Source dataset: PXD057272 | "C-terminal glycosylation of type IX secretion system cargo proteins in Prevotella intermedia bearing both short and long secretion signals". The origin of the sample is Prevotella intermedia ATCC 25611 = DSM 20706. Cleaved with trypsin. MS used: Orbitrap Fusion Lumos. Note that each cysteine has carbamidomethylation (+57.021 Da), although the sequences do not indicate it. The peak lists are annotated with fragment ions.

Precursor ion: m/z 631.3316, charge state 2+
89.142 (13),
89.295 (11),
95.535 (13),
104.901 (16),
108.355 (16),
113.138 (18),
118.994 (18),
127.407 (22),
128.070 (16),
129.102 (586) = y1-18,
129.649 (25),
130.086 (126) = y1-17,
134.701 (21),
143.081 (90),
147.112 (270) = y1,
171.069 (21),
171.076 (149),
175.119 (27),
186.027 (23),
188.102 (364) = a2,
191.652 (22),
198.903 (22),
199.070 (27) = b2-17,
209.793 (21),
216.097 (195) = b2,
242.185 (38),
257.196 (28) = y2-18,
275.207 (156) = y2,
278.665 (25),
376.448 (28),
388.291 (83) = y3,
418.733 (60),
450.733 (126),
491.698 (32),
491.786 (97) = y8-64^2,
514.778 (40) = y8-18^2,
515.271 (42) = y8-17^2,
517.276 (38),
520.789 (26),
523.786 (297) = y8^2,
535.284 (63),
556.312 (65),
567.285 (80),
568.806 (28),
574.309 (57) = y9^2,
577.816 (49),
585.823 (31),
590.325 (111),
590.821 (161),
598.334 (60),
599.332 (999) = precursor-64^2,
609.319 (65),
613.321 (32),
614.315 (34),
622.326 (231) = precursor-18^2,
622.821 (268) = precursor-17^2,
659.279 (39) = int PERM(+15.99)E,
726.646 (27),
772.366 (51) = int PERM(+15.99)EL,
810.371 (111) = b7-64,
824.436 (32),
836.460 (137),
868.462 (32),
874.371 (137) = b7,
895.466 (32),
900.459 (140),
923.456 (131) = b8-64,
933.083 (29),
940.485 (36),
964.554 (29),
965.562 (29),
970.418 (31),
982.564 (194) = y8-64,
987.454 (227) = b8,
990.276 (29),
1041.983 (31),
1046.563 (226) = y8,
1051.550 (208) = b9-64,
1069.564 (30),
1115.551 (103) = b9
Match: NTPERM(+15.99)ELKK - very strong
Formula: C52H92N16O18S
Monoisotopic mass: 1260.6496 Da
Matched intensity: 69%
Cleavages seen: 5 of 9
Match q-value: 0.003
Source protein: Large ribosomal subunit protein bL33 (rpmG, A0A0H5B4H4)
Location: 38-47
Residues whose order the peaks leave open: P3-E7